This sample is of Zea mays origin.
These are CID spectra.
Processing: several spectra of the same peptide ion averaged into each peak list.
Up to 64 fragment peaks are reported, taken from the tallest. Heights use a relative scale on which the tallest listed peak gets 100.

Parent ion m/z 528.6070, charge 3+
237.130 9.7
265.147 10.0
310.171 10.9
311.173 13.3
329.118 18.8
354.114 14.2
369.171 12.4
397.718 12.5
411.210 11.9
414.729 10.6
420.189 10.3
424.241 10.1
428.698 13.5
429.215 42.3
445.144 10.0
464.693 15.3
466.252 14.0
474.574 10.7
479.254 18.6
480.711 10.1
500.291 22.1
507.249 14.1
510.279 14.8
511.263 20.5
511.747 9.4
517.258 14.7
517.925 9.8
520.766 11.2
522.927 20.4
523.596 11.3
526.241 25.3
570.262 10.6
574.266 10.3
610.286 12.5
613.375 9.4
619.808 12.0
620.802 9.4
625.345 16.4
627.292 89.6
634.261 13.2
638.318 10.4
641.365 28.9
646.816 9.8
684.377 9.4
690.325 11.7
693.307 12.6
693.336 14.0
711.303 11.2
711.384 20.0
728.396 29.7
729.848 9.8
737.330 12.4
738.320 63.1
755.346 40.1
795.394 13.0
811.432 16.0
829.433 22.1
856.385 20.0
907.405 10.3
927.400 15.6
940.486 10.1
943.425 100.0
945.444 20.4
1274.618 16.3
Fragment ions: 310.171 -> y2 +YK; 411.210 -> y3 +T; 526.241 -> y4 +D; 627.292 -> y5 +T; 755.346 -> y6 +Q; 856.385 -> y7 +T; 428.698 -> y7²⁺; 943.425 -> y8 +S; 646.816 -> y11²⁺ +HVI; 429.215 -> b3 +KYH; 641.365 -> b5 +VI; 728.396 -> b6 +S; 829.433 -> b7 +T; 479.254 -> b8²⁺ +Q; 1274.618 -> b11 +TDT; 737.330 -> y6-H2O; 738.320 -> y6-NH3; 369.171 -> y6-H2O²⁺; 420.189 -> y7-NH3²⁺; 510.279 -> b4-H2O; 511.263 -> b4-NH3; 811.432 -> b7-H2O; 940.486 -> b8-NH3; 520.766 -> b9-H2O²⁺; 613.375 -> a5; 522.927 -> p-NH3³⁺; 237.130 -> int HV
Likeliest peptide: KYHVISTQTDTYK, secure, 99%
PTMs: none
Chemical formula: C71H110N18O23
Calculated mass: 1582.7991 Da
Intensity explained: 59%
Residues the ladder does not order: K1-Y2, V4-I5, Y12-K13